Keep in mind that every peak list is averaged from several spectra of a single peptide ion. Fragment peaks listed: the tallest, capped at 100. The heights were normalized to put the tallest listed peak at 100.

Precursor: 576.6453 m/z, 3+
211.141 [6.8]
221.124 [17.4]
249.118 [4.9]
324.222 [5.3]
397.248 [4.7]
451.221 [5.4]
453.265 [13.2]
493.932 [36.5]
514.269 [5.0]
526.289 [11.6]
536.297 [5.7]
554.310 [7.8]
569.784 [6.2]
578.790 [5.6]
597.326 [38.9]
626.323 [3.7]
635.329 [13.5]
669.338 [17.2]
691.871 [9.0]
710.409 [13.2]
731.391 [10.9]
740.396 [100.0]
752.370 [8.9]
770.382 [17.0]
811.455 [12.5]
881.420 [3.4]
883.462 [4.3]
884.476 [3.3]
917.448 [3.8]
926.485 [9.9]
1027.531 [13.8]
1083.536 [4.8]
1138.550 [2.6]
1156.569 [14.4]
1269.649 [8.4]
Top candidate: TFPLIETDTLAEIHK (0.99)
Formula: C79H126N18O25
Backbone bonds with an ion: 11 of 14
Protein match: DIMBOA UDP-glucosyltransferase BX9 (BX9, B4G072)
Position in protein: 212-226
Protein's organism: Zea mays
What each peak is: [(211.141, "internal PL"), (221.124, "a(2)+"), (249.118, "b(2)+"), (324.222, "internal PLI"), (397.248, "y(3)+"), (451.221, "internal AEIH"), (453.265, "internal PLIE"), (493.932, "y(13)+++"), (514.269, "y(9)++"), (526.289, "y(4)+"), (554.310, "internal PLIET"), (569.784, "y(10)-H2O++"), (578.790, "y(10)++"), (597.326, "y(5)+"), (626.323, "y(11)-H2O++"), (635.329, "y(11)++"), (669.338, "internal PLIETD"), (691.871, "y(12)++"), (710.409, "y(6)+"), (731.391, "y(13)-H2O++"), (740.396, "y(13)++"), (811.455, "y(7)+"), (917.448, "b(8)+"), (926.485, "y(8)+"), (1027.531, "y(9)+"), (1138.550, "y(10)-H2O+"), (1156.569, "y(10)+"), (1269.649, "y(11)+")]

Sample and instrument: This sample is of Zea mays origin. The peptide ions were fragmented by CID.